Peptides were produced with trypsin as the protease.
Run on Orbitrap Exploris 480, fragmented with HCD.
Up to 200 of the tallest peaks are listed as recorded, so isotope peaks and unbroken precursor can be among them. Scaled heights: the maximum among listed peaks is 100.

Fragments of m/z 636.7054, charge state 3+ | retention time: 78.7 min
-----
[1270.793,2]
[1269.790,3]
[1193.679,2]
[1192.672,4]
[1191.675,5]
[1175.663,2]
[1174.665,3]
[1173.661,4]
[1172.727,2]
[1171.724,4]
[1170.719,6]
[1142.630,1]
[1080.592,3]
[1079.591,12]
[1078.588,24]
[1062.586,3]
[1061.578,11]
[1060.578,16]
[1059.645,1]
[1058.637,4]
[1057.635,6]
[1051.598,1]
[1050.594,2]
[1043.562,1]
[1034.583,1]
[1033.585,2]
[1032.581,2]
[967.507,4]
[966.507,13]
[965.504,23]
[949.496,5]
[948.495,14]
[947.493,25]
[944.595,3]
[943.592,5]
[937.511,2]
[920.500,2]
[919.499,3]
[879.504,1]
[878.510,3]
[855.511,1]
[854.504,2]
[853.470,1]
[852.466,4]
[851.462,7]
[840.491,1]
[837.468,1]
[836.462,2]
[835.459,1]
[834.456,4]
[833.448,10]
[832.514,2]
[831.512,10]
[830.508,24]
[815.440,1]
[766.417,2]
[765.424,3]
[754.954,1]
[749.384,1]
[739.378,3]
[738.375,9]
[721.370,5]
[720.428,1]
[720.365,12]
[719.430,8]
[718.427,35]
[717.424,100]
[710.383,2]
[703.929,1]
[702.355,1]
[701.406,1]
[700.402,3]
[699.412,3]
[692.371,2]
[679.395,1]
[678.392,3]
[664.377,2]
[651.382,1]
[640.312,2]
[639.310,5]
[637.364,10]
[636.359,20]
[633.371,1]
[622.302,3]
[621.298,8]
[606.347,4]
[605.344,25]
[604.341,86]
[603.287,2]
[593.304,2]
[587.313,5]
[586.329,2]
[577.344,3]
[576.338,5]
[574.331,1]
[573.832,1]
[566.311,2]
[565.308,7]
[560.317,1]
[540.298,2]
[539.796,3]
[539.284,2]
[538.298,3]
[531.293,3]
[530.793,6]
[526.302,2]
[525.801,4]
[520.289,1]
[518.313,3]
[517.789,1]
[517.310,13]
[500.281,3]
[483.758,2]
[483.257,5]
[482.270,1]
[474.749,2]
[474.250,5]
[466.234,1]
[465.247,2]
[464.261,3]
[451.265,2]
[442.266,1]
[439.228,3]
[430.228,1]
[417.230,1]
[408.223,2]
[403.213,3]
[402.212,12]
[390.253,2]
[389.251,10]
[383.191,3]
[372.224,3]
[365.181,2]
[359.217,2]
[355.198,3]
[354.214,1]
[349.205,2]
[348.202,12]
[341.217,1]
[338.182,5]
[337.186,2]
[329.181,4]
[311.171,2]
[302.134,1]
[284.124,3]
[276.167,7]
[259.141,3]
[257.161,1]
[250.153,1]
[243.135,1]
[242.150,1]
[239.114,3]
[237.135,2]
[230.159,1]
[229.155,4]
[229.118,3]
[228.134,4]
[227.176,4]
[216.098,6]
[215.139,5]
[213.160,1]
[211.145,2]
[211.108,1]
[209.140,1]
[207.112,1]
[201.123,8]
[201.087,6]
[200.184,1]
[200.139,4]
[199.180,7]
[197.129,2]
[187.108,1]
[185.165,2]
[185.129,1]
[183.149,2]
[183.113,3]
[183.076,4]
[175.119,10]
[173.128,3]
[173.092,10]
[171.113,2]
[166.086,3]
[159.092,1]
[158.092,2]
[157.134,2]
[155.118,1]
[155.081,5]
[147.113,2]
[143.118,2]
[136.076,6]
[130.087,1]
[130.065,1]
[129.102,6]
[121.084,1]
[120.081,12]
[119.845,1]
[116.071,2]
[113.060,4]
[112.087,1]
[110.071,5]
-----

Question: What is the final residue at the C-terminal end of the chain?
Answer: Arginine [R].

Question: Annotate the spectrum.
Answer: Imm-H at 110.071, Imm-R-NH3 at 112.087, y1-NH3 at 158.092, a2 at 173.092, internal-TV-CO at 173.128, y1 at 175.119, b2-H2O at 183.076, internal-TV-H2O at 183.113, internal-VL-CO at 185.165, internal-LT-H2O at 197.129, internal-LL-CO at 199.180, internal-LN-CO at 200.139, internal-LL-CO M+1 at 200.184, b2 at 201.087, internal-TV at 201.123, internal-HV-CO at 209.140, internal-VL at 213.160, internal-LT at 215.139, internal-SQ at 216.098, internal-LL at 227.176, internal-LN at 228.134, internal-HV at 237.135, internal-TH at 239.114, internal-QL at 242.150, y4-H2O++ at 250.153, y2-NH3 at 259.141, y2 at 276.167, b3-H2O at 284.124, b3 at 302.134, internal-ISQ-H2O at 311.171, internal-ISQ at 329.181, internal-VTH at 338.182, internal-LNL at 341.217, y6++ at 359.217, y3-NH3 at 372.224, b4-H2O at 383.191, y3 at 389.251, y3 M+1 at 390.253, b8-H2O++ at 417.230, internal-SQLT at 430.228, internal-TVTH at 439.228, internal-LISQ at 442.266, internal-THVL at 451.265, internal-HVLN at 464.261, b9-H2O++ at 474.250, b9-H2O++ M+1 at 474.749, b9++ at 483.257, b9++ M+1 at 483.758, y4-NH3 at 500.281, y4 at 517.310, y4 M+1 at 518.313, b10-H2O++ at 530.793, b10-H2O++ M+1 at 531.293, b10++ at 539.796, b10++ M+1 at 540.298, y5-H2O at 586.329, y5-NH3 at 587.313, y5 at 604.341, y5 M+1 at 605.344, y5 M+2 at 606.347, b6-H2O at 621.298, b6-H2O M+1 at 622.302, b6 at 639.310, b6 M+1 at 640.312, y6-H2O at 699.412, y6-NH3 at 700.402, y6-NH3 M+1 at 701.406, y12++ at 703.929, a7 at 710.383, y6 at 717.424, y6 M+1 at 718.427, y6 M+2 at 719.430, b7-H2O at 720.365, y6 M+3 at 720.428, b7-H2O M+1 at 721.370, b7 at 738.375, b7 M+1 at 739.378, y7 at 830.508, y7 M+1 at 831.512, y7 M+2 at 832.514, b8-H2O at 833.448, b8-H2O M+1 at 834.456, b8-H2O M+2 at 835.459, b8 at 851.462, b8 M+1 at 852.466, b8 M+2 at 853.470, y15++ at 854.504, a9 at 937.511, y8 at 943.592, y8 M+1 at 944.595, b9-H2O at 947.493, b9-H2O M+1 at 948.495, b9-H2O M+2 at 949.496, b9 at 965.504, b9 M+1 at 966.507, b9 M+2 at 967.507, a10 at 1050.594, a10 M+1 at 1051.598, y9 at 1057.635, y9 M+1 at 1058.637, y9 M+2 at 1059.645, b10-H2O at 1060.578, b10-H2O M+1 at 1061.578, b10-H2O M+2 at 1062.586, b10 at 1078.588, b10 M+1 at 1079.591, b10 M+2 at 1080.592, y10 at 1170.719, y10 M+1 at 1171.724, y10 M+2 at 1172.727, b11-H2O at 1173.661, b11-H2O M+1 at 1174.665, b11-H2O M+2 at 1175.663, b11 at 1191.675, b11 M+1 at 1192.672, b11 M+2 at 1193.679, y11 at 1269.790, y11 M+1 at 1270.793

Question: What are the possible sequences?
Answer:
1) EATVTHVLNLLISQLTR - 99%

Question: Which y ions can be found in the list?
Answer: y1, y2, y3, y4, y5, y6, y7, y8, y9, y10, y11, y12 and y15.

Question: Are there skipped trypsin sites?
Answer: No site was missed.

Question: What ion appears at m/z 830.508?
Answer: The peak at m/z 830.508 is y7: the last 7 residues (LISQLTR), charge 1+.

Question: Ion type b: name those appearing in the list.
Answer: b2, b3, b6, b7, b8, b9, b10 and b11.